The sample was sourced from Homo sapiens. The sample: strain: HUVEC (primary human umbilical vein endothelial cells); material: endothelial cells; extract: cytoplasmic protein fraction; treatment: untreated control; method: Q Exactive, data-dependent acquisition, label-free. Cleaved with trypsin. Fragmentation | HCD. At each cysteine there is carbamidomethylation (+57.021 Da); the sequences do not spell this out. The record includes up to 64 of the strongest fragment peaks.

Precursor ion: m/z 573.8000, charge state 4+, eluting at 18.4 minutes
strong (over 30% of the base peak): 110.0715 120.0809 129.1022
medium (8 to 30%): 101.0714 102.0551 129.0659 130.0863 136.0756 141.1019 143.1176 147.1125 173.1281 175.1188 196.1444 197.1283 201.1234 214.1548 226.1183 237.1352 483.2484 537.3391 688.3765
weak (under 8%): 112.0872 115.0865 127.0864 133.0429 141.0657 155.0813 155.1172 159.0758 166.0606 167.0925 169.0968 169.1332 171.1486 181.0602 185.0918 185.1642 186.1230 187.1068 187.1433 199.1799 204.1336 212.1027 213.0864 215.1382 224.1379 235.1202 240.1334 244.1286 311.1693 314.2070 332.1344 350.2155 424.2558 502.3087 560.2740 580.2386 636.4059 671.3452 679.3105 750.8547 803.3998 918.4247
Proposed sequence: QLSILVHPDKNQDDADRAQK at M+1
Assignment confidence: 0.90
Also possible: none
Molecular formula: C96H159N31O34 | Bonds covered: 6 of 19 | Protein: DnaJ homolog subfamily C member 8 (DNAJC8, O75937) | Protein positions: 79-98 | Protein's organism: Homo sapiens
Peaks accounted for:
101.07: a1
110.07: imm H
112.09: imm R-NH3
129.10: y1-H2O
130.09: y1-NH3
147.11: y1
214.15: a2
224.14: b2-H2O
311.17: b3-H2O
314.21: int(LSI)
350.22: int(LVH)
424.26: b4-H2O
502.31: y4
537.34: b5-H2O
636.41: b6-H2O
671.35: y6-NH3
688.38: y6
750.85: y13++
803.40: y7
918.42: y8